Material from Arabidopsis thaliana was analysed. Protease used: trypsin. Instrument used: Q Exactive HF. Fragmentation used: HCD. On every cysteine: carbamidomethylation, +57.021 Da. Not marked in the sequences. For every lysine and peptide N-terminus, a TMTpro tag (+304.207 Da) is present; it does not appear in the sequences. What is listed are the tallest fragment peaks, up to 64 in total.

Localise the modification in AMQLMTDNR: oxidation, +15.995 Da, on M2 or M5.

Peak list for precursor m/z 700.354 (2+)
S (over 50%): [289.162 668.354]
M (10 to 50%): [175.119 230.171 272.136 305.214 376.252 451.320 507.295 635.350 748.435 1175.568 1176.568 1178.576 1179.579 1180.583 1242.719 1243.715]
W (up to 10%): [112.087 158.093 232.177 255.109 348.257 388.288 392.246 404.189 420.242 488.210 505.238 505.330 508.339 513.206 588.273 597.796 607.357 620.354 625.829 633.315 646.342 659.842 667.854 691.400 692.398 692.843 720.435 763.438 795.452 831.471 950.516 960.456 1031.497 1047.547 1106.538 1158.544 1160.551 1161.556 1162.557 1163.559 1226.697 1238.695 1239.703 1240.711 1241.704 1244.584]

The site of modification is M5; the peptide is AMQLM[Oxidation]TDNR. The observation of b2 at 507.295, b3 at 635.350 and b4 at 748.435 is consistent with M5 and inconsistent with M2.

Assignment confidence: 99%
Ion assignments: 112.09 [imm. R-NH3], 158.09 [y1-NH3], 175.12 [y1], 272.14 [y2-NH3], 289.16 [y2], 305.21 [intact tag], 348.26 [a1], 376.25 [b1], 404.19 [y3], 488.21 [y4-NH3], 505.24 [y4], 507.30 [b2], 588.27 [y5-CH4SO], 607.36 [a3], 635.35 [b3], 668.35 [precursor-CH4SO++], 720.44 [a4], 748.44 [b4], 831.47 [b5-CH4SO], 960.46 [y8-CH4SO], 1047.55 [b7-CH4SO]